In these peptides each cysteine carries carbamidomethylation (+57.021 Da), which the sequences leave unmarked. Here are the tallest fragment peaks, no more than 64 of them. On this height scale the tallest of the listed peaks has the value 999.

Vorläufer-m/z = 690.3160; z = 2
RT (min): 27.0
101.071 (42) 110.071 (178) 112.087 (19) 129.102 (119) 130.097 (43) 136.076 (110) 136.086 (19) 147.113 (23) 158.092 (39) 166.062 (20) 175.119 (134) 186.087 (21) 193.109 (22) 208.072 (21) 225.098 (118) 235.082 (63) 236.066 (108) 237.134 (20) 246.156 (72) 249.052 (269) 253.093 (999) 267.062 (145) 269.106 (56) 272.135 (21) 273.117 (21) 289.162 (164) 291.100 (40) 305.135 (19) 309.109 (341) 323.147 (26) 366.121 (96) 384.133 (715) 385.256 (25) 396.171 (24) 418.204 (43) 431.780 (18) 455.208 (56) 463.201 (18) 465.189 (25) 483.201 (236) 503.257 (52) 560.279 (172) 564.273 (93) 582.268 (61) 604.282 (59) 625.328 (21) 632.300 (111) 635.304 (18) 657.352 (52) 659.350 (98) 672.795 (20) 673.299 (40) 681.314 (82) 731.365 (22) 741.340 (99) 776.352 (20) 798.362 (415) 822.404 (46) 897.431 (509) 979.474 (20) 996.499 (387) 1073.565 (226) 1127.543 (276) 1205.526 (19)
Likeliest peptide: DHMVVGHWENR
Certainty: 0.99
Lower-ranked matches: none close
Elemental formula: C59H86N20O17S
Monoisotopic mass: 1378.6201 Da
Mass error: -1.9 ppm
Share of listed intensity explained: 67%
Cleavages seen: 9 of 10
Taxon: Homo sapiens
Stretches of unproven order: D1-H2
Peak assignments:
  110.071 H immonium
  112.087 R-NH3 immonium
  158.092 y1-NH3
  175.119 y1
  225.098 a2
  235.082 b2-H2O
  253.093 b2
  269.106 internal HM
  272.135 y2-NH3
  289.162 y2
  366.121 b3-H2O
  384.133 b3
  418.204 y3
  455.208 a4
  465.189 b4-H2O
  483.201 b4
  564.273 y9 2+
  582.268 b5
  604.282 y4
  681.314 parent-H2O 2+
  741.340 y5
  776.352 b7
  798.362 y6
  897.431 y7
  979.474 y8-NH3
  996.499 y8
  1127.543 y9

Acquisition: Organism of origin: Homo sapiens. The sample: method: label-free. The peptides result from digestion with trypsin. The method of fragmentation was HCD.